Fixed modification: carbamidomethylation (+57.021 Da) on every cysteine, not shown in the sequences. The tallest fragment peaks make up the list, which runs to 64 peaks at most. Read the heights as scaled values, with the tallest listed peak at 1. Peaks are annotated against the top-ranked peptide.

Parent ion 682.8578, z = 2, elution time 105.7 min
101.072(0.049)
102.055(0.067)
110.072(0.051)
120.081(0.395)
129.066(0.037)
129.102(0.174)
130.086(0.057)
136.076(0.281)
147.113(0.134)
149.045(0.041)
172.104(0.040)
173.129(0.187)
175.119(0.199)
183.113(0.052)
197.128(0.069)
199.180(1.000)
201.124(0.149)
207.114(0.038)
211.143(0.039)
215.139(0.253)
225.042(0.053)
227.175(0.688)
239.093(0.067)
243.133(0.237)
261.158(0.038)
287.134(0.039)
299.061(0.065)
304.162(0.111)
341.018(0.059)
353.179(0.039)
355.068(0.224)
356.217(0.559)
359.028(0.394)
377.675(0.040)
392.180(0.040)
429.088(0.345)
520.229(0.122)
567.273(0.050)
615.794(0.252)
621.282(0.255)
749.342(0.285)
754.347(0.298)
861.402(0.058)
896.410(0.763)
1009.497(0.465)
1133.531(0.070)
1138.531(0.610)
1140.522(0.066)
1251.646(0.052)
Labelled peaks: 175.119 (y_1 +R), 304.162 (y_2 +E), 621.282 (y_5 +TSE), 749.342 (y_6 +Q), 896.410 (y_7 +F), 1009.497 (y_8 +I), 1138.531 (y_9 +E), 227.175 (b_2 +IL), 356.217 (b_3 +E), 287.134 (y_2-NH3), 199.180 (a_2), 215.139 (LE-CO internal), 243.133 (LE internal), 261.158 (IF internal), 101.072 (Q immonium), 102.055 (E immonium), 120.081 (F immonium)
Proposed peptides:
1. ILEIFQTSEER (near certain)
Theoretical neutral mass: 1363.6983 Da
Precursor error: +2.0 ppm
Intensity explained: 62%
Cleavages seen: 7 of 10
Residues whose order the peaks leave open: T7-E9

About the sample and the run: The digestion used trypsin. Setup: Q Exactive HF, HCD.